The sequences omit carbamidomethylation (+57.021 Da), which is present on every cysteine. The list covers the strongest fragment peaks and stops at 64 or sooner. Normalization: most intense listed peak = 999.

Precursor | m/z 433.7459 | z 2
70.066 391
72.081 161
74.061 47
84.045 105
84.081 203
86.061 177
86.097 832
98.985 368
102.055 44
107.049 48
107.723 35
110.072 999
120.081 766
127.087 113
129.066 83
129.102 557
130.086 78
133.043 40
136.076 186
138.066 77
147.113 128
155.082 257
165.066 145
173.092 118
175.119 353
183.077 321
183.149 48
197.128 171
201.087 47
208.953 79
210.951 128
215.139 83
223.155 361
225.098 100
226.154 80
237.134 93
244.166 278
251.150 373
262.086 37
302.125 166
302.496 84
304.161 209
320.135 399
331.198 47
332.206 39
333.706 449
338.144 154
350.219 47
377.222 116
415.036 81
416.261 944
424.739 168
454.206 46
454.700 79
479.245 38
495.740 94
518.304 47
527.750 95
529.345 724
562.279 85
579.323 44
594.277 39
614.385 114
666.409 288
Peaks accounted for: 86.061 a1, 86.097 imm. L/I, 110.072 imm. H, 173.092 a2, 175.119 y1, 183.077 b2-H2O, 201.087 b2, 223.155 HL-CO internal, 225.098 SH internal, 251.150 HL internal, 320.135 b3-H2O, 333.706 y6++, 338.144 b3, 377.222 y7++, 416.261 y4, 424.739 parent-H2O++, 529.345 y5, 666.409 y6
ID: [+42.0106]-ASHLGLAR (0.85); else another sequence or form (0.15)
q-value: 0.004
Measured neutral mass: 865.477 Da
Residues whose order the peaks leave open: G5-A7

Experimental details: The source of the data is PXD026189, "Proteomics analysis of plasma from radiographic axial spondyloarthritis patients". The sample was prepared from Homo sapiens. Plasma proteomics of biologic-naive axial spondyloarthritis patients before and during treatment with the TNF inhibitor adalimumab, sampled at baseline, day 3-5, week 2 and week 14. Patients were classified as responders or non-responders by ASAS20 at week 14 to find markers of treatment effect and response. Sample conditions: material: depleted plasma; treatment: adalimumab; clinical group: axial spondyloarthritis, non-responder. The peptides result from digestion with trypsin. Spectra from Q Exactive HF.